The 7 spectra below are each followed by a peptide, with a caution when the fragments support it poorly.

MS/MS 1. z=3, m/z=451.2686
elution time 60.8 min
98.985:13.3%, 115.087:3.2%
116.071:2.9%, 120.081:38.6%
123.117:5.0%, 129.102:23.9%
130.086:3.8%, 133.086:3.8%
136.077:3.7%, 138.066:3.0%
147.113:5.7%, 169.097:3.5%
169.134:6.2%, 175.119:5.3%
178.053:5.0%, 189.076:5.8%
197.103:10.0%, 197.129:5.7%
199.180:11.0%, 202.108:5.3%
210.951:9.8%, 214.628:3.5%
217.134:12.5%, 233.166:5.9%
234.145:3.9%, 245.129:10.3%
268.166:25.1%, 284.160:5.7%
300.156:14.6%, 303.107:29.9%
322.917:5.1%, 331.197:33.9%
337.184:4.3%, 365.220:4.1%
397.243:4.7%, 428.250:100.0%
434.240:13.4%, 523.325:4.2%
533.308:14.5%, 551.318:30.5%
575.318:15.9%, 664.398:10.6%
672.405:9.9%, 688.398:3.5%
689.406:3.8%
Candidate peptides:
  PVAPSVLLFPPSK 0.99
Assignments: 120.081 (imm(F)) | 129.102 (y1-H2O+) | 130.086 (y1-NH3+) | 147.113 (y1+) | 169.097 (int AP) | 169.134 (a2+) | 197.129 (b2+) | 214.628 (y4++) | 217.134 (int FP-CO) | 234.145 (y2+) | 245.129 (int FP) | 268.166 (b3+) | 284.160 (int PSV) | 331.197 (y3+) | 365.220 (b4+) | 397.243 (int PSVL) | 428.250 (y4+) | 434.240 (b5-H2O+) | 523.325 (a6+) | 533.308 (b6-H2O+) | 551.318 (b6+) | 575.318 (y5+) | 664.398 (b7+) | 688.398 (y6+)

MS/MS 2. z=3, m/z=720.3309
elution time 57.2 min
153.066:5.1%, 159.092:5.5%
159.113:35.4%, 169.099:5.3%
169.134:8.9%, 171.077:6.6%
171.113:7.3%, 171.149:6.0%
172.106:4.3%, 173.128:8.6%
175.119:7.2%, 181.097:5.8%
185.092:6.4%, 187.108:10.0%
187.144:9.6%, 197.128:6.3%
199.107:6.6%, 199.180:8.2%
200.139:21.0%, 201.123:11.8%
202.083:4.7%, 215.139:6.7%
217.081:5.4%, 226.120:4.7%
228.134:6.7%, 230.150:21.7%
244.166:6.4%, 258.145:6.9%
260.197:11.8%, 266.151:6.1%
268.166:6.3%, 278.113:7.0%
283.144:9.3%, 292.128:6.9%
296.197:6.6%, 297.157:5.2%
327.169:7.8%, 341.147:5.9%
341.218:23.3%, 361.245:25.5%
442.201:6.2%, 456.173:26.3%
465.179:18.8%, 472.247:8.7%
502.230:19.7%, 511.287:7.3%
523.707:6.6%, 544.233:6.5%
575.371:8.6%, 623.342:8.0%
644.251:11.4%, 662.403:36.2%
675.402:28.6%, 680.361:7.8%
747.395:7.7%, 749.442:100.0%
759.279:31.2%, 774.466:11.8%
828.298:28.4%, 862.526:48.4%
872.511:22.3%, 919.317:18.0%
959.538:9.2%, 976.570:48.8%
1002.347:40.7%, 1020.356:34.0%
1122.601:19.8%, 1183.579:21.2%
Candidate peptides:
  TPQN(deam)SDDC(cam)TYNLSSTLTLK 0.85
  TPQ(deam)NSDDC(cam)TYNLSSTLTLK 0.10
The doubt is over which residue is modified.
Assignments (first sequence): 171.113 (a2+) | 173.128 (int LS-CO) | 181.097 (b2-H2O+) | 187.144 (int TL-CO) | 197.128 (int TL-H2O) | 199.107 (b2+) | 200.139 (int NL-CO) | 201.123 (int LS) | 215.139 (int TL) | 226.120 (int PQ) | 228.134 (int NL) | 260.197 (y2+) | 278.113 (int YN) | 327.169 (b3+) | 341.147 (int PQN(deam)) | 361.245 (y3+) | 442.201 (b4+) | 575.371 (y5+) | 644.251 (b6+) | 662.403 (y6+) | 749.442 (y7+) | 759.279 (b7+) | 862.526 (y8+) | 919.317 (b8+) | 959.538 (y9-NH3+) | 976.570 (y9+) | 1002.347 (b9-H2O+) | 1020.356 (b9+) | 1122.601 (y10-NH3+)

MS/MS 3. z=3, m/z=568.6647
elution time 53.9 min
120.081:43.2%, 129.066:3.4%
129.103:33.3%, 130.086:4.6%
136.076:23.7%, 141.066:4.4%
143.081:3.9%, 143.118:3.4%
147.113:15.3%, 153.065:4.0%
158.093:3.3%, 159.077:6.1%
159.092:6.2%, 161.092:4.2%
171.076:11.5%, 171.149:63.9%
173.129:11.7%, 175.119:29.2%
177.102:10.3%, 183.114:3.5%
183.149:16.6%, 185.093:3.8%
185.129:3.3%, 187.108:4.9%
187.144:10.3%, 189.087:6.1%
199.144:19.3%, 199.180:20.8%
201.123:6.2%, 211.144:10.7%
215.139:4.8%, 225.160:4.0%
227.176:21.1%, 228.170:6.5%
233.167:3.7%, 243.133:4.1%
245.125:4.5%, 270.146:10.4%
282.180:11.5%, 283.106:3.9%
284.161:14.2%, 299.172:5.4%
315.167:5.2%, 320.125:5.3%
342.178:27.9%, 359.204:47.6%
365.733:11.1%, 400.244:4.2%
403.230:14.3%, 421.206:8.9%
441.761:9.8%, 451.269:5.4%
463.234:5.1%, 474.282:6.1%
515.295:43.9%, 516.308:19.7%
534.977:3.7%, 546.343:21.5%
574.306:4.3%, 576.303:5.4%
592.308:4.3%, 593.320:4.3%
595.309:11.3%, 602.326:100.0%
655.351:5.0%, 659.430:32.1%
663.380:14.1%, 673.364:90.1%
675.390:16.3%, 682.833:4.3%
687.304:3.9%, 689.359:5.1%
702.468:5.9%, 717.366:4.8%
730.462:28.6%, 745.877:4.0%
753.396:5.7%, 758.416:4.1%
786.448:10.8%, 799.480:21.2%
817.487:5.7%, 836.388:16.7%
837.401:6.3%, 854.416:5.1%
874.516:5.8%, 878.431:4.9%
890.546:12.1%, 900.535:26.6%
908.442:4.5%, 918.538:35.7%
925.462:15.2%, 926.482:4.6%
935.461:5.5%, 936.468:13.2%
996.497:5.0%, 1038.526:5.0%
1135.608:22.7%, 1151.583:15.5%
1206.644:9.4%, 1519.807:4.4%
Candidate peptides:
  LLIYKAS(fo)TLASGVPSR 0.50
  LLIYK(fo)ASTLASGVPSR 0.20
The doubt is over which residue is modified.
Assignments (first sequence): 136.076 (imm(Y)) | 141.066 (int AS-H2O) | 158.093 (y1-NH3+) | 159.077 (int AS) | 175.119 (y1+) | 185.093 (int PS) | 185.129 (int LA) | 187.144 (int TL-CO) | 199.180 (a2+) | 215.139 (int TL) | 227.176 (b2+) | 245.125 (y2-NH3+) | 284.161 (int VPS) | 315.167 (int KAS(fo)) | 342.178 (y3-NH3+) | 359.204 (y3+) | 400.244 (b7-H2O++) | 515.295 (y5+) | 516.308 (b9++) | 602.326 (y6+) | 655.351 (y7-H2O+) | 673.364 (y7+) | 786.448 (y8+) | 799.480 (b7-H2O+) | 817.487 (b7+) | 918.538 (b8+)

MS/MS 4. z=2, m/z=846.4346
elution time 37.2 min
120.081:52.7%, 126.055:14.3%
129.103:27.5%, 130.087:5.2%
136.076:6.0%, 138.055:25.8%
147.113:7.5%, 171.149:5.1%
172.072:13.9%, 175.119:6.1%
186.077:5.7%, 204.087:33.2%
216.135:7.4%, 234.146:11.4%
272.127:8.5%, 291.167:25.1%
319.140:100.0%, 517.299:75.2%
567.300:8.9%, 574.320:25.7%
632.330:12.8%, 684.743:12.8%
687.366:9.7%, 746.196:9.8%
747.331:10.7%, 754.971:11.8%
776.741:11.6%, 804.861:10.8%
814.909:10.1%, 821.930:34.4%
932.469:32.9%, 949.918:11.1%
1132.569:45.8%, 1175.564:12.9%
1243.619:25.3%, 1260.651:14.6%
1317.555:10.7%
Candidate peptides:
  NGFIQSLK(cam)DDPSVSK 0.40
  NGFIQSLKD(cam)DPSVSK 0.35
The doubt is over which residue is modified.
Assignments (first sequence): 120.081 (imm(F)) | 129.103 (y1-H2O+) | 130.087 (y1-NH3+) | 147.113 (y1+) | 172.072 (b2+) | 216.135 (y2-H2O+) | 234.146 (y2+) | 319.140 (b3+) | 517.299 (y5+) | 632.330 (y6+) | 687.366 (y12++) | 932.469 (y8+) | 1132.569 (y10+) | 1175.564 (b10+) | 1243.619 (y11-NH3+) | 1260.651 (y11+)

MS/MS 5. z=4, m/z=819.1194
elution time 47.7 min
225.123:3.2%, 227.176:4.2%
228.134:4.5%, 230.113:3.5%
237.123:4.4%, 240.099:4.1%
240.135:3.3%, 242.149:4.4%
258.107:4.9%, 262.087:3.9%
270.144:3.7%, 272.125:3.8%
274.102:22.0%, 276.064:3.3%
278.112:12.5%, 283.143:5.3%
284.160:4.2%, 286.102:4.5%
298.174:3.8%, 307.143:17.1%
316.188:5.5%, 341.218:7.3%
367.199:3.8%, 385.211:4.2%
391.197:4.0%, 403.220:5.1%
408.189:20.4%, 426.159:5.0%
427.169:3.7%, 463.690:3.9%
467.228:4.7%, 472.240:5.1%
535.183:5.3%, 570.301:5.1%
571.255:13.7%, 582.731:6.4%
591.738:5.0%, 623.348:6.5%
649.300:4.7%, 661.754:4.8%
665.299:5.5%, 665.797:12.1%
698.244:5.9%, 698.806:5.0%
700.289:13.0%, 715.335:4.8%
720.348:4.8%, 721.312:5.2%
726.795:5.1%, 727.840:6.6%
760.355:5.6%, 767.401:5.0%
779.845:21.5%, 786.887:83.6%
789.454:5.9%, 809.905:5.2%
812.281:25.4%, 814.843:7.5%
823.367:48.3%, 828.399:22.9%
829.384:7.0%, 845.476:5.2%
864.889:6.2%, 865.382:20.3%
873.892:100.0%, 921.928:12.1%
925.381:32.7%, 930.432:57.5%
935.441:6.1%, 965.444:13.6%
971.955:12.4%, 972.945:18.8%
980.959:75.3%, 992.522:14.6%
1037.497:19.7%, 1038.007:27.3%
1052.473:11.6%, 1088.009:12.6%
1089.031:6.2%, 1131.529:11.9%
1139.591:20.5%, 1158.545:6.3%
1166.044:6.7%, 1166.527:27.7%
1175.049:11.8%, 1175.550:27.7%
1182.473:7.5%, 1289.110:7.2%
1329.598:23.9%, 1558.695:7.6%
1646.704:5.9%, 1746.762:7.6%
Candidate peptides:
  SADC(cam)TYNLSSTLTLTSTQYNSHKEYTC(cam)K 0.99
Assignments: 228.134 (int NL) | 230.113 (int TQ) | 262.087 (int C(cam)T) | 274.102 (b3+) | 276.064 (int DC(cam)) | 278.112 (int YN) | 298.174 (int TLT-H2O) | 307.143 (y2+) | 316.188 (int TLT) | 391.197 (int YNL) | 403.220 (int STLT) | 408.189 (y3+) | 535.183 (b5+) | 571.255 (y4+) | 665.299 (y10++) | 698.244 (b6+) | 700.289 (y5+) | 779.845 (y12++) | 812.281 (b7+) | 814.843 (y13-NH3++) | 823.367 (y13++) | 828.399 (y6+) | 864.889 (y14-H2O++) | 865.382 (y14-NH3++) | 873.892 (y14++) | 921.928 (y15-NH3++) | 925.381 (b8+) | 930.432 (y15++) | 965.444 (y7+) | 971.955 (y16-H2O++) | 980.959 (y16++) | 1037.497 (y17++) | 1038.007 (y17++ isotope) | 1052.473 (y8+) | 1088.009 (y18++) | 1131.529 (y19++) | 1166.044 (y20-H2O++) | 1166.527 (y9+) | 1175.049 (y20++) | 1175.550 (y20++ isotope) | 1182.473 (b11-H2O+) | 1329.598 (y10+) | 1558.695 (y12+) | 1746.762 (y14+)

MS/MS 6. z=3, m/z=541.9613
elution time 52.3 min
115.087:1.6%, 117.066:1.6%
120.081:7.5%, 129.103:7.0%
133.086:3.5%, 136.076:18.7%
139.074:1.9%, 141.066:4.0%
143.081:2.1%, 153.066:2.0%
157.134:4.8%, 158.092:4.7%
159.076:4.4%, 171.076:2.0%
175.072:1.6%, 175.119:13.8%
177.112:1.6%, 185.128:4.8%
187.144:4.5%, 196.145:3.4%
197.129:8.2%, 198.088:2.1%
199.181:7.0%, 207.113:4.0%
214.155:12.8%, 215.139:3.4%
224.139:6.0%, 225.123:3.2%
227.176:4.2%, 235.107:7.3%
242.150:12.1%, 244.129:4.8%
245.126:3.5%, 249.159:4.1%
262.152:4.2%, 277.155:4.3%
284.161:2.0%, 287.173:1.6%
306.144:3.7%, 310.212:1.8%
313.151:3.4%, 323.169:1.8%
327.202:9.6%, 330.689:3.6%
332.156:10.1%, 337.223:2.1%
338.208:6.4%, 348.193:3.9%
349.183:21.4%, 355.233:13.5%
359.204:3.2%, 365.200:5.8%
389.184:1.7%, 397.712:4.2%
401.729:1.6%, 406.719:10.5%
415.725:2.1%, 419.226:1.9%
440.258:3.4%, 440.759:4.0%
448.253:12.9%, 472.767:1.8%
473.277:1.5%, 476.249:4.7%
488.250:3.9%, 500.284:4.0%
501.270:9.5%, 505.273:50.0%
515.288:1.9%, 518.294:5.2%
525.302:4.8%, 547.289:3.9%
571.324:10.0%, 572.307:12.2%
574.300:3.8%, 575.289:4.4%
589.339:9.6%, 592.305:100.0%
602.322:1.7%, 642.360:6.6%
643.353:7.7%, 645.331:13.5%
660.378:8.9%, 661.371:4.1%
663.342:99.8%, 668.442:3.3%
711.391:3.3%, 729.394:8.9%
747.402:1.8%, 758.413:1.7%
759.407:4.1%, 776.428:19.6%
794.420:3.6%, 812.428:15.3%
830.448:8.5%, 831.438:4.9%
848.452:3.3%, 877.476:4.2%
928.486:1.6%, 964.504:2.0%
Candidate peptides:
  (carb)-LIYRASTLASGVSSR 0.85
Assignments: 129.103 (a1+) | 136.076 (imm(Y)) | 141.066 (int AS-H2O) | 157.134 (int LA-CO) | 158.092 (y1-NH3+) | 159.076 (int AS) | 175.072 (int SS) | 175.119 (y1+) | 185.128 (int LA) | 187.144 (int TL-CO) | 197.129 (int TL-H2O) | 215.139 (int TL) | 244.129 (int SGV) | 245.126 (y2-NH3+) | 249.159 (int IY-CO) | 262.152 (y2+) | 277.155 (int IY) | 323.169 (y7-H2O++) | 330.689 (b5++) | 332.156 (y3-NH3+) | 349.183 (y3+) | 365.200 (b6-H2O++) | 415.725 (b7-H2O++) | 448.253 (y4+) | 472.767 (b8-NH3++) | 488.250 (y5-NH3+) | 505.273 (y5+) | 571.324 (b4-H2O+) | 574.300 (y6-H2O+) | 575.289 (y6-NH3+) | 589.339 (b4+) | 592.305 (y6+) | 642.360 (b5-H2O+) | 643.353 (b5-NH3+) | 645.331 (y7-H2O+) | 660.378 (b5+) | 663.342 (y7+) | 729.394 (b6-H2O+) | 747.402 (b6+) | 758.413 (y8-H2O+) | 759.407 (y8-NH3+) | 776.428 (y8+) | 830.448 (b7-H2O+) | 831.438 (b7-NH3+) | 848.452 (b7+) | 877.476 (y9+) | 964.504 (y10+)

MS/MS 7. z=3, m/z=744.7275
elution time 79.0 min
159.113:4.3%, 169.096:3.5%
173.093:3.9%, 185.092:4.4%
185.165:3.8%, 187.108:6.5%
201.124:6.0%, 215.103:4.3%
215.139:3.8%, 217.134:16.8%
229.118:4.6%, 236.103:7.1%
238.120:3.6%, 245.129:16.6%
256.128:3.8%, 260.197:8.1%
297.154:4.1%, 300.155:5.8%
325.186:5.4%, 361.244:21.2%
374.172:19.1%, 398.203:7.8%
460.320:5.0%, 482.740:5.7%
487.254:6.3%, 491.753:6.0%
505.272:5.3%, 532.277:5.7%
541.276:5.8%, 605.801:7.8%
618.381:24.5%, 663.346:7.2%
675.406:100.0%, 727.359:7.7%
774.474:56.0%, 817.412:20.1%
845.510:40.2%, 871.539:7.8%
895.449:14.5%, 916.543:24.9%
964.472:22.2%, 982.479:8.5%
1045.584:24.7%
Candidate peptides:
  (+26)-AFELTQTPSSVEAAVGGTVTIK 0.85
Assignments: 159.113 (int SV-CO) | 169.096 (int SV-H2O) | 185.092 (int PS) | 187.108 (int SV) | 201.124 (int TV) | 215.139 (int LT) | 217.134 (a2+) | 229.118 (int VE) | 245.129 (b2+) | 260.197 (y2+) | 300.155 (int VEA) | 361.244 (y3+) | 374.172 (b3+) | 460.320 (y4+) | 487.254 (b4+) | 618.381 (y6+) | 675.406 (y7+) | 774.474 (y8+) | 817.412 (b7+) | 845.510 (y9+) | 916.543 (y10+) | 1045.584 (y11+)

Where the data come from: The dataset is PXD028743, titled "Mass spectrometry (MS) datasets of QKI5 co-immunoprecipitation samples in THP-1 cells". Material from Homo sapiens was analysed. Recorded for this sample: strain: THP-1; material: nuclear lysate; treatment: IgG control immunoprecipitation. The protein sample was treated with trypsin for digestion. Acquisition: HCD on Q Exactive.